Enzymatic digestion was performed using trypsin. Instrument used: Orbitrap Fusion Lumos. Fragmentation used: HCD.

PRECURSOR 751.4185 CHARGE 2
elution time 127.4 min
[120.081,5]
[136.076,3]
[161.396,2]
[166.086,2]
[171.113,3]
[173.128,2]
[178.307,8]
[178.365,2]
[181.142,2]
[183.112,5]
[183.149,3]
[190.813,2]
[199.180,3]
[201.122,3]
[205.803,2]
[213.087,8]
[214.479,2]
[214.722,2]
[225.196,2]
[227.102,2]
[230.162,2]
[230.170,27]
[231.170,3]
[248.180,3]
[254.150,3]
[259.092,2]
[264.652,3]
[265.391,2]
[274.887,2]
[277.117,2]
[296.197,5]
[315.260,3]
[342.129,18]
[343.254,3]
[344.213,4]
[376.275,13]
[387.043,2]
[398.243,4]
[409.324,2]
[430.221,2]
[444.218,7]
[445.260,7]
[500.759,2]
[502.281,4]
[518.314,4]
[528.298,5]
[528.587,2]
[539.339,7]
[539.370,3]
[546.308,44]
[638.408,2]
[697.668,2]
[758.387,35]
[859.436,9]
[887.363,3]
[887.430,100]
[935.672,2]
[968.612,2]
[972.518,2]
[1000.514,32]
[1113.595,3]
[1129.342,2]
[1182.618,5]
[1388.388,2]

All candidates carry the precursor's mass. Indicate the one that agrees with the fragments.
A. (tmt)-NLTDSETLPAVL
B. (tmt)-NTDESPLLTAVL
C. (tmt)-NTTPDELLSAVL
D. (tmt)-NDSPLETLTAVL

The answer is C.

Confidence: firm
Identified fragments: 231.17 y2; 344.21 b1; 445.26 b2; 546.31 b3; 758.39 b5; 887.43 b6; 1000.51 b7; 1113.60 b8; 528.30 b3-H2O; 1182.62 b9-H2O; 518.31 a3; 859.44 a6; 972.52 a7; 171.11 int AV; 173.13 int LS-CO; 183.11 int LS-H2O; 201.12 int LS; 213.09 int PD; 342.13 int PDE; 230.17 tag ion